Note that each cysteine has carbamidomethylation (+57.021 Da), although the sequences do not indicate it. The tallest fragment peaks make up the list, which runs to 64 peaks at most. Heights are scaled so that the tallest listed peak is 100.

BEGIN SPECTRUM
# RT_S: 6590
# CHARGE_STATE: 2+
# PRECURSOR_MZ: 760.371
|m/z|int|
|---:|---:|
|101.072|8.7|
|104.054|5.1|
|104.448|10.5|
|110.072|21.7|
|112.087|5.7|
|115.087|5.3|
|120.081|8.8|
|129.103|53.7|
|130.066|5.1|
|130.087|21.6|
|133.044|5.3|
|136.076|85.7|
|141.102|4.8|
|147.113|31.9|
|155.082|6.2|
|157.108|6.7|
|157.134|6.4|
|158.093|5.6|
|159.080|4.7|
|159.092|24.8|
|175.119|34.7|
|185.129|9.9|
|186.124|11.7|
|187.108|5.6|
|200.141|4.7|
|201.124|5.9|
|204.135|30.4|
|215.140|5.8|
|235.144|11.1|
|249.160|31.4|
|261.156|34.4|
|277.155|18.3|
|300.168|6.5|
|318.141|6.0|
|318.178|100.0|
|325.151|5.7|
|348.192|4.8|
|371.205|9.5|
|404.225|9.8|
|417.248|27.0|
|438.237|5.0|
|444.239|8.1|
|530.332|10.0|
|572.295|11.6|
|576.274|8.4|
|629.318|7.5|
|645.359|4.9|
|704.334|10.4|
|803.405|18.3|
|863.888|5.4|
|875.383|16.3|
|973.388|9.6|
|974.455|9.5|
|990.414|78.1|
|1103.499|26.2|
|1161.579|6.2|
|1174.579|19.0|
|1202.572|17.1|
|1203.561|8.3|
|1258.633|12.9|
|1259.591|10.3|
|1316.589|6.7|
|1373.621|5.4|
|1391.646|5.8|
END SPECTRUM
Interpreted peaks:
- 101.072: immonium Q
- 104.054: immonium M
- 112.087: immonium R-NH3
- 129.103: y1-H2O
- 130.087: y1-NH3
- 147.113: y1
- 186.124: y2-H2O
- 187.108: y2-NH3
- 204.135: y2
- 261.156: y3
- 300.168: y4-H2O
- 318.178: y4
- 417.248: y5
- 444.239: b4
- 530.332: y6
- 572.295: b5
- 629.318: b6
- 645.359: y7
- 875.383: b8
- 973.388: b9-NH3
- 990.414: b9
- 1103.499: b10
- 1174.579: a11
- 1202.572: b11
- 1259.591: b12
- 1373.621: b14
Proposed sequence: RGMVQGMDDIVGGGK
Certainty: 0.99
Mods: none | Cleavages seen: 10 of 14 | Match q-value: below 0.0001 | Source protein: Elongation factor G 1 (fusA1, Q7WRC7) | Residues: 634-648 | Precursor neutral mass: 1518.727 Da

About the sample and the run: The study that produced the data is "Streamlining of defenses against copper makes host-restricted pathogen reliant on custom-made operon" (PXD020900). The material is from Bordetella bronchiseptica. The sample: material: cells; medium: Stainer-Scholte medium. The digest was prepared with trypsin. Measurements were performed with Q Exactive as the instrument.